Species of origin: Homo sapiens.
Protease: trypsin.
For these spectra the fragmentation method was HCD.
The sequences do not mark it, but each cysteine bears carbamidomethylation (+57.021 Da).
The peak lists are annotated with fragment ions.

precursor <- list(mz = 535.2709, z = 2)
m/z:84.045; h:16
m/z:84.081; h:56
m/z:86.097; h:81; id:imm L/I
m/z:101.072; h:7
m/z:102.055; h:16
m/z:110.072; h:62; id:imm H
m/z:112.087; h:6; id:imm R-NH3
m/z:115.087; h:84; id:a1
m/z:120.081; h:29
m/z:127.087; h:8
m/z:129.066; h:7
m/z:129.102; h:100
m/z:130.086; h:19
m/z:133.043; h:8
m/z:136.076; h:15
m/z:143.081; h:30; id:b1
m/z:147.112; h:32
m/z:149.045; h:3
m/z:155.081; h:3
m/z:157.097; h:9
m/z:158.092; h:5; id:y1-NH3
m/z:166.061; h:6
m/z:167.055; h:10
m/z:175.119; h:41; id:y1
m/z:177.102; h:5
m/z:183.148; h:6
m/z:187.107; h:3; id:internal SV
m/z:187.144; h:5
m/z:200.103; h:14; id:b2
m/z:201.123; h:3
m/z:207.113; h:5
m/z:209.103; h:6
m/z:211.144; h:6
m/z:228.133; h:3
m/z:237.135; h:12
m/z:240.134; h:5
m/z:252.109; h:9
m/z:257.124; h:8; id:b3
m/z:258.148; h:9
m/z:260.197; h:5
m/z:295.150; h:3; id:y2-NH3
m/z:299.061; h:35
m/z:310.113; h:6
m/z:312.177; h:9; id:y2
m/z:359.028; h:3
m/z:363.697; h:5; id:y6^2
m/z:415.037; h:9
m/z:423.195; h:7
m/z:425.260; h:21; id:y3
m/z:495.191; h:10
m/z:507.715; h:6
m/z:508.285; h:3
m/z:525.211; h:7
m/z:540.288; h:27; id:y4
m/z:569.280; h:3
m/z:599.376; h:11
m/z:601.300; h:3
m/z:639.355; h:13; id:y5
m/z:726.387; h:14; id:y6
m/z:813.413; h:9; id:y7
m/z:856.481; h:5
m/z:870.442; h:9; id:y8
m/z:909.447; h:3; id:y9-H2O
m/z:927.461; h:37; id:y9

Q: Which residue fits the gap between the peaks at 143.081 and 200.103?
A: A difference of 57.022 is observed; it matches glycine (G), residue mass 57.021.

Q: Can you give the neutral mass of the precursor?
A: Multiplying (m/z − 1.00728) by 2 gives a neutral mass of 1068.527 Da.

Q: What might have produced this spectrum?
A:
* [Carbamyl]-VGGSSVDLHR | 0.99

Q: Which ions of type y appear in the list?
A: y1, y2, y3, y4, y5, y6, y7, y8 and y9.